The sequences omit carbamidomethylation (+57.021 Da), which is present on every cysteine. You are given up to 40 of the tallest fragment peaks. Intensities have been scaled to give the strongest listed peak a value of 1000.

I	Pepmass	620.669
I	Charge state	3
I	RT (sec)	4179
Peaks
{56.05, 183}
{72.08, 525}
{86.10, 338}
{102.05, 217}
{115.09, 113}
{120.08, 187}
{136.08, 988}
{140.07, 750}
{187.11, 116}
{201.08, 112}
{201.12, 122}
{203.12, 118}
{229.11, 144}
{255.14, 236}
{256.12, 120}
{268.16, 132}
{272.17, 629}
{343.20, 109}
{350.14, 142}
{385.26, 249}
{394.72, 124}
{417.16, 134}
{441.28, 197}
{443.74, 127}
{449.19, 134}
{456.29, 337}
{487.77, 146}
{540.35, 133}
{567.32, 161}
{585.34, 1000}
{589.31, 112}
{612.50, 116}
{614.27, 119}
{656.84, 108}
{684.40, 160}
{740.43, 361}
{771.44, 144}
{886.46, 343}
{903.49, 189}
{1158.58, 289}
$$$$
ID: KQLAVEAYADSVEALPR
Conf.: 0.99
PTMs: none
Calculated mass: 1858.9789 Da
Intensity explained: 70%
Neutral mass: 1858.985 Da
Residues the ladder does not order: K1-A4, E6-A7, P16-R17
Fragment ions:
mz,ion
72.08,V immonium
86.10,L/I immonium
120.08,b2-H2O++
136.08,Y immonium
187.11,internal SV
255.14,y2-NH3
272.17,y2
350.14,internal YAD
385.26,y3
441.28,b4
443.74,y8++
456.29,y4
487.77,b9++
540.35,b5
567.32,y5-H2O
585.34,y5
684.40,y6
740.43,b7
771.44,y7
886.46,y8
903.49,b8
1158.58,b11-H2O

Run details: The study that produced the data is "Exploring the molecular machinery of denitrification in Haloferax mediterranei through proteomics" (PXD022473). Biological source: Haloferax mediterranei ATCC 33500. Sample details: strain: R-4 (ATCC 33500); material: membrane fraction (detergent micelles); genotype: wild type; treatment: anaerobic with 50 mM nitrate (denitrifying); time: 6 days anaerobic incubation; medium: 20% salt water with 0.5% yeast extract; extract: Triton X-100 solubilised membrane proteins; method: reversed-phase peptide LC, positive ESI QTOF, Auto MS/MS. The proteins underwent trypsin digestion. Fragment ions were generated by CID.